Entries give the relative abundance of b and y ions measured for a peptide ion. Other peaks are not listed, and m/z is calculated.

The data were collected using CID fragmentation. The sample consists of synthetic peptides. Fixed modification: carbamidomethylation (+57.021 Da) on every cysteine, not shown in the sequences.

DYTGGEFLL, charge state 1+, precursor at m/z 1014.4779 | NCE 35
623.2308 8 b6+
635.3399 3 y6+
736.3876 10 y7+
770.2991 29 b7+
883.3832 100 b8+

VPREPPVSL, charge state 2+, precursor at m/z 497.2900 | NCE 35
197.1284 1 b2+
219.1339 53 y2+
338.6925 10 b6++
353.2296 2 b3+
388.2267 12 b7++
415.2551 4 y4+
431.7427 30 b8++
447.7558 23 y8++
482.2722 10 b4+
512.3079 9 y5+
579.3250 4 b5+
676.3777 8 b6+
775.4461 100 b7+
797.4516 2 y7+
862.4781 10 b8+
894.5043 3 y8+

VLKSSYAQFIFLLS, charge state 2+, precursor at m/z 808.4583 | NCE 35
341.2547 4 b3+
479.2864 14 y4+
569.3188 29 b10++
592.3705 7 y5+
642.8530 29 b11++
678.3821 21 b6+
699.3950 96 b12++
702.3821 7 y12++
739.4389 14 y6+
749.4192 21 b7+
755.9371 100 b13++
758.9241 7 y13++
867.4974 7 y7+
877.4778 29 b8+
938.5346 7 y8+
1024.5463 18 b9+
1137.6302 50 b10+
1284.6987 21 b11+
1397.7827 18 b12+

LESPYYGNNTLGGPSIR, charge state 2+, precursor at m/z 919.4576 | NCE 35
330.1660 2 b3+
472.2878 8 y4+
529.3093 11 y5+
586.3307 36 y6+
590.2820 3 b5+
624.8202 3 y12++
699.4148 10 y7+
706.3519 3 y13++
753.3454 11 b6+
754.8782 100 y14++
798.3943 85 y15++
800.4625 9 y8+
810.3668 3 b7+
862.9156 2 y16++
914.5054 1 y9+
1028.5483 7 y10+
1038.4528 3 b9+
1085.5698 41 y11+
1139.5004 3 b10+
1248.6332 24 y12+
1252.5845 10 b11+
1309.6060 4 b12+
1366.6273 3 b13+
1411.6964 3 y13+
1508.7493 5 y14+
1595.7812 2 y15+
1663.7963 3 b16+